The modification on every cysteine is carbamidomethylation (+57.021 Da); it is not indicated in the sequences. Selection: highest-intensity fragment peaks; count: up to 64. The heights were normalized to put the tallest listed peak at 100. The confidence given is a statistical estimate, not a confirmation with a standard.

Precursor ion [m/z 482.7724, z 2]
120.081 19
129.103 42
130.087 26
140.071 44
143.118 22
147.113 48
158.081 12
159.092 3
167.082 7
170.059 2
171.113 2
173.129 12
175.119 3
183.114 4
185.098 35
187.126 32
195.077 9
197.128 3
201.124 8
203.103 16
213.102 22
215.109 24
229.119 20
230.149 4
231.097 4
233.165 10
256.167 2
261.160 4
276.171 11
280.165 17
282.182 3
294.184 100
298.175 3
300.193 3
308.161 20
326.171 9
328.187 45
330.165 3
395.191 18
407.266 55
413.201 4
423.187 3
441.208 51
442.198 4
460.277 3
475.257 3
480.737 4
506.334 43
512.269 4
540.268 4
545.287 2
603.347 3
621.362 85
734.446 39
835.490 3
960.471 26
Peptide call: ETLDVLFK, probability 99%
Mods: none | Bond coverage: 7 of 7 | Source protein: UvrABC system protein A (uvrA, P0C0Z2) | Species: Brucella abortus | Neutral mass: 963.530 Da | Stretches of unproven order: none
Fragment matches:
120.081 19 F immonium
129.103 42 y1-H2O
130.087 26 y1-NH3
140.071 44 n/a
143.118 22 n/a
147.113 48 y1
158.081 12 n/a
159.092 3 n/a
167.082 7 n/a
170.059 2 n/a
171.113 2 n/a
173.129 12 n/a
175.119 3 n/a
183.114 4 n/a
185.098 35 n/a
187.126 32 n/a
195.077 9 n/a
197.128 3 n/a
201.124 8 int LD-CO
203.103 16 a2
213.102 22 n/a
215.109 24 n/a
229.119 20 int LD
230.149 4 n/a
231.097 4 b2
233.165 10 int LF-CO
256.167 2 n/a
261.160 4 int LF
276.171 11 y2-H2O
280.165 17 n/a
282.182 3 n/a
294.184 100 y2
298.175 3 n/a
300.193 3 n/a
308.161 20 n/a
326.171 9 b3-H2O
328.187 45 int LDV
330.165 3 int TLD
395.191 18 n/a
407.266 55 y3
413.201 4 n/a
423.187 3 n/a
441.208 51 n/a
442.198 4 n/a
460.277 3 n/a
475.257 3 int DVLF
480.737 4 n/a
506.334 43 y4
512.269 4 n/a
540.268 4 b5-H2O
545.287 2 n/a
603.347 3 y5-H2O
621.362 85 y5
734.446 39 y6
835.490 3 y7
960.471 26 n/a

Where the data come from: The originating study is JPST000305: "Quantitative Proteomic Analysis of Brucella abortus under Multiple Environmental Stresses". The sample comes from Brucella abortus. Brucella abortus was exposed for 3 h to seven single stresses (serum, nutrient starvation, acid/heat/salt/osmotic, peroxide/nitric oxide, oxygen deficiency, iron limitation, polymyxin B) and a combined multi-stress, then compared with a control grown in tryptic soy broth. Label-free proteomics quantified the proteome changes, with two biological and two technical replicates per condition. Recorded for this sample: strain: 104-M; material: cells. Protease: trypsin. These spectra were measured on Q Exactive.